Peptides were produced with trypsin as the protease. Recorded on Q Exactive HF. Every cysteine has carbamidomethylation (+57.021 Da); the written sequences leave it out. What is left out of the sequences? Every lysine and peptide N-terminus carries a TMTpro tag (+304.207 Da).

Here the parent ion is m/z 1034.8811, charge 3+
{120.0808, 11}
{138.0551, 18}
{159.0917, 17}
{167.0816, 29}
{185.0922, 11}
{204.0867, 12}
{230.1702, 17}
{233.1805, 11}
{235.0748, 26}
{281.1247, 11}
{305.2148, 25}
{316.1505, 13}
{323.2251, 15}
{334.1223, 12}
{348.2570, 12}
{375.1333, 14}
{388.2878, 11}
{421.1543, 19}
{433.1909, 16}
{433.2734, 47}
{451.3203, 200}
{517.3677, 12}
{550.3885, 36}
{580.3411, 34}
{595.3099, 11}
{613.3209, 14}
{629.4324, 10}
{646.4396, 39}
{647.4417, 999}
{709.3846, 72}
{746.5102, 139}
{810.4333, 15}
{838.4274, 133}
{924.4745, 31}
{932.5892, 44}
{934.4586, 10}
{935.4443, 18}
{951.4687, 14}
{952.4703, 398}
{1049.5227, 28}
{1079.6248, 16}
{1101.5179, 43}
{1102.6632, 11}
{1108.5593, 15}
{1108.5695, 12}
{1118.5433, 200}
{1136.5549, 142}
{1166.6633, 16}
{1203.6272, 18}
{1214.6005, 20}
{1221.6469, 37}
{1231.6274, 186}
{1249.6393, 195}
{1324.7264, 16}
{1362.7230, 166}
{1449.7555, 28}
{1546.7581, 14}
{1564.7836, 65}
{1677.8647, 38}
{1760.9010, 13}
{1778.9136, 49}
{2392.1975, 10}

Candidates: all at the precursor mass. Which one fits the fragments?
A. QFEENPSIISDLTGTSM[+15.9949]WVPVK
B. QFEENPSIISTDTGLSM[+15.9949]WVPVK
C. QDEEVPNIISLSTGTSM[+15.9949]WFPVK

The answer is A.

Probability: 99%
Identified fragments:
F immonium: 120.0808
W immonium: 159.0917
int(PS-H2O): 167.0816
int(PS): 185.0922
int(SM[+15.9949]): 235.0748
whole tag: 305.2148
int(ISD): 316.1505
int(M[+15.9949]W): 334.1223
int(SM[+15.9949]W): 421.1543
int(M[+15.9949]WV): 433.1909
b1: 433.2734
y1: 451.3203
y2: 550.3885
b2: 580.3411
int(PSIISD): 613.3209
y3-H2O: 629.4324
y3: 647.4417
b3: 709.3846
y4: 746.5102
a4: 810.4333
b4: 838.4274
a5: 924.4745
y5: 932.5892
b5-H2O: 934.4586
b5-NH3: 935.4443
b5: 952.4703
b6: 1049.5227
y6: 1079.6248
y7-CH4SO: 1102.6632
a7: 1108.5593
b7-H2O: 1118.5433
b7: 1136.5549
y7: 1166.6633
a8: 1221.6469
b8-H2O: 1231.6274
b8: 1249.6393
y9: 1324.7264
b9: 1362.7230
b10: 1449.7555
b11: 1564.7836
b12: 1677.8647
b13-H2O: 1760.9010
b13: 1778.9136
b19-CH4SO: 2392.1975